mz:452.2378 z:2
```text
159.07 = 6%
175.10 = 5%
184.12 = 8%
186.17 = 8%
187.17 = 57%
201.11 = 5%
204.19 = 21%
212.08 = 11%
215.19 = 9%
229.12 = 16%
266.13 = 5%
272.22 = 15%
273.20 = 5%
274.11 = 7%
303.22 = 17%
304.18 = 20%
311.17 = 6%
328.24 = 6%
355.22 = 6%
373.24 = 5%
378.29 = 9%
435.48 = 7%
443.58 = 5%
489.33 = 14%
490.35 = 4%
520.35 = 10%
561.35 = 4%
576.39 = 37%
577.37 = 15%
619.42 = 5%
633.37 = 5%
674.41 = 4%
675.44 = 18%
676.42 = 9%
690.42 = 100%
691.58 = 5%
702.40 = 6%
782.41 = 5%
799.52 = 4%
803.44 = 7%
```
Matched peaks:
- W immonium, 159.07
- y2-H2O, 186.17
- y2-NH3, 187.17
- a2, 201.11
- y2, 204.19
- b2-NH3, 212.08
- b2, 229.12
- y3, 303.22
- b3-NH3, 311.17
- b3, 328.24
- y4, 489.33
- y4 13C, 490.35
- y5, 576.39
- y5 13C, 577.37
- y6, 675.44
- y6 13C, 676.42
Leading candidate: NNVSWVGK
Estimated confidence: very high
Other possibilities: none found
Modifications: none | Molecular formula: C40H62N12O12 | Mass error: +0.0 ppm | Backbone bonds with an ion: 5 of 7 | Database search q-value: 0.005 | Order not shown by the fragments: G7-K8

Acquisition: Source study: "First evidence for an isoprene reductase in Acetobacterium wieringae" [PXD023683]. enzyme=trypsin. Instrument: Orbitrap Fusion Lumos, HCD. Fragment m/z values are accurate only to about 0.5.